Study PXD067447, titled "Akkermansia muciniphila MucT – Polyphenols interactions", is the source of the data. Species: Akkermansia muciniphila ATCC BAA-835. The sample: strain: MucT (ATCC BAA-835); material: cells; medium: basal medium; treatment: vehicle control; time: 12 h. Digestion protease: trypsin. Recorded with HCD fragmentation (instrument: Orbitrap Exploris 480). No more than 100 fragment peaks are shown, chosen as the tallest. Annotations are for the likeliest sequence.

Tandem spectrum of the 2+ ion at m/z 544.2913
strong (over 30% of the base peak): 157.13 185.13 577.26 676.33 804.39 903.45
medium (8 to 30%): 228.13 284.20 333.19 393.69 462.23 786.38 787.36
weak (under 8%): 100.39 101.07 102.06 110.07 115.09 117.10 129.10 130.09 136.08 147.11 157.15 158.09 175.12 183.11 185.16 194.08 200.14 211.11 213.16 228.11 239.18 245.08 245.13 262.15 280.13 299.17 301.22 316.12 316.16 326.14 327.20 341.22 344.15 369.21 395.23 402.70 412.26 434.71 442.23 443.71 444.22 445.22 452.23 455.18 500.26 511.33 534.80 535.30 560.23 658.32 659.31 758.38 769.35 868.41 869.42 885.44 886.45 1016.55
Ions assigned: 101.07 imm Q; 102.06 imm E; 157.13 a2; 158.09 y1-17; 175.12 y1; 185.13 b2; 185.16 LV-28 internal; 200.14 VQ-28 internal; 213.16 LV internal; 228.13 VQ internal; 245.08 DE internal; 245.13 y2-17; 262.15 y2; 280.13 y5-18(2+); 284.20 b3; 316.16 y3-17; 326.14 VDE-18 internal; 327.20 VQV internal; 333.19 y3; 341.22 LVQ internal; 344.15 VDE internal; 393.69 y7-18(2+); 395.23 b4-17; 402.70 y7(2+); 412.26 b4; 442.23 VQVD internal; 443.71 y8-17(2+); 444.22 y4-18; 452.23 y8(2+); 462.23 y4; 500.26 y9-17(2+); 511.33 b5; 560.23 y5-17; 577.26 y5; 658.32 y6-18; 676.33 y6; 786.38 y7-18; 787.36 y7-17; 804.39 y7; 885.44 y8-18; 903.45 y8
Sequence: ALVQVDEASR
P(correct): 99%
Modifications: none; Molecular formula: C45H78N14O17; Error: +1.0 ppm; Backbone bonds with an ion: 8 of 9; From protein: Small ribosomal subunit protein uS9 (rpsI, B2URH5); Residues: 87-96; Species: Akkermansia muciniphila; Neutral mass: 1086.568 Da